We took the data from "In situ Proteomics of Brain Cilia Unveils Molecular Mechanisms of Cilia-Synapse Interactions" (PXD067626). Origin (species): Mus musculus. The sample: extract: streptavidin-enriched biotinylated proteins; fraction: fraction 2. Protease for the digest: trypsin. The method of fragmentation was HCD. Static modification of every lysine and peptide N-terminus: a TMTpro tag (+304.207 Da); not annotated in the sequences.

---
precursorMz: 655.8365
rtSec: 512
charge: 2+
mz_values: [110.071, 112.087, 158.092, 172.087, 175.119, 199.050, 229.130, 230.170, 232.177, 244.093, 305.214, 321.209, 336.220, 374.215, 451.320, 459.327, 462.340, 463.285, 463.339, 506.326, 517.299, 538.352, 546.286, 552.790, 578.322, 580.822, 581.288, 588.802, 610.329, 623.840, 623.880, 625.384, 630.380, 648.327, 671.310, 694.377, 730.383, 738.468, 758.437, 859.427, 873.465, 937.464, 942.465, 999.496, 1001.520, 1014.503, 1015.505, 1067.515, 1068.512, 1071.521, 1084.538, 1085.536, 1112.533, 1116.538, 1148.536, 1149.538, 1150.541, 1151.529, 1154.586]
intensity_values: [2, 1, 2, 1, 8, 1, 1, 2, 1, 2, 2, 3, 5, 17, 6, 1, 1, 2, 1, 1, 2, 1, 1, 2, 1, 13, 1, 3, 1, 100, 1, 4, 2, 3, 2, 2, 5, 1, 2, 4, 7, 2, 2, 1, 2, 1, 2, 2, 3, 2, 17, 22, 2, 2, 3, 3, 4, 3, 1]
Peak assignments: y1 +R at 175.119 | y3 +QA at 374.215 | y6 +LQD at 730.383 | y7 +E at 859.427 | b2 +M[Oxidation]E at 581.288 | b3 +L at 694.377 | b5 +QD at 937.464 | y1-17 at 158.092 | y2-17 at 229.130 | b3-64 at 630.380 | b4-64 at 758.437 | b5-64 at 873.465 | b6-64 at 1001.520 | parent-64^2 at 623.840 | Imm-R-17 at 112.087 | tag ion at 305.214
Leading candidate: M[Oxidation]ELQDQAR
Posterior probability: 0.90
Elemental formula: C47[13C]7H92N14[15N]2O19S | Intensity explained: 54% | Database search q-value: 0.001 | Protein: Acyl-CoA dehydrogenase family member 11 (Acad11, Q80XL6) | Residues: 766-773 | Observed mass: 1309.658 Da | Stretches of unproven order: Q4-D5, Q6-A7